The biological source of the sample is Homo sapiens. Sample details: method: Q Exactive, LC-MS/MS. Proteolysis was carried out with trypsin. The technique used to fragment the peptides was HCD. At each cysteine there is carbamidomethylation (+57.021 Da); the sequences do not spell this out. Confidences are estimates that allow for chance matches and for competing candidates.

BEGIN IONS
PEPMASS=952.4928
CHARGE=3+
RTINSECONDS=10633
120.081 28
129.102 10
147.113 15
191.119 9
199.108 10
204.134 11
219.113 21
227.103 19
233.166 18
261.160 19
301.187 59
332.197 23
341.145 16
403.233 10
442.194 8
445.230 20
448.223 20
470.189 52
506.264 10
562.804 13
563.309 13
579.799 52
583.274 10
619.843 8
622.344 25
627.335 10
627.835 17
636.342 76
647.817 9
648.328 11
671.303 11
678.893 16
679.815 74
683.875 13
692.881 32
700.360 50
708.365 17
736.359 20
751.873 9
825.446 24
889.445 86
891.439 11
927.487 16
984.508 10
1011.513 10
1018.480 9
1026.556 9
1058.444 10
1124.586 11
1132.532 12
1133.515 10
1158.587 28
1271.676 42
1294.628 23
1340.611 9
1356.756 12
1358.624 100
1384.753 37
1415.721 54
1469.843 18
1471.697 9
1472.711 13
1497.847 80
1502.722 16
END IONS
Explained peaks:
ion	m/z
y13	1358.624
y9	889.445
b15	1497.847
b13^2	636.342
y13^2	679.815
y3	301.187
b12^2	579.799
internal PENE	470.189
b13	1271.676
b14	1384.753
b14^2	692.881
b12	1158.587
F immonium	120.081
y9-64	825.446
y13-64	1294.628
y4	448.223
y9^2	445.230
y14^2	736.359
b2	261.160
internal PE	227.103
a2	233.166
a15	1469.843
b13-17^2	627.835
internal PEN	341.145
y1	147.113
b14-18^2	683.875
y14 iso1	1472.711
y11	1132.532
a14	1356.756
y2	204.134
y13-17^2	671.303
y1-18	129.102
b13-18^2	627.335
internal PE-28	199.108
y13-18	1340.611
y14	1471.697
y10	1018.480
y13-64^2	647.817
ID: FLGSGPRSGLGELILPENEPGSSIM(ox)PGK (prob. 0.90)
Modifications: oxidation on M25; Chemical formula: C125H203N33O41S; Source protein: Fumarate hydratase, mitochondrial (FH, P07954); Organism: Homo sapiens; Measured neutral mass: 2854.457 Da; Stretches of unproven order: F1-L2, G3-E12, P16-E17, P20-I24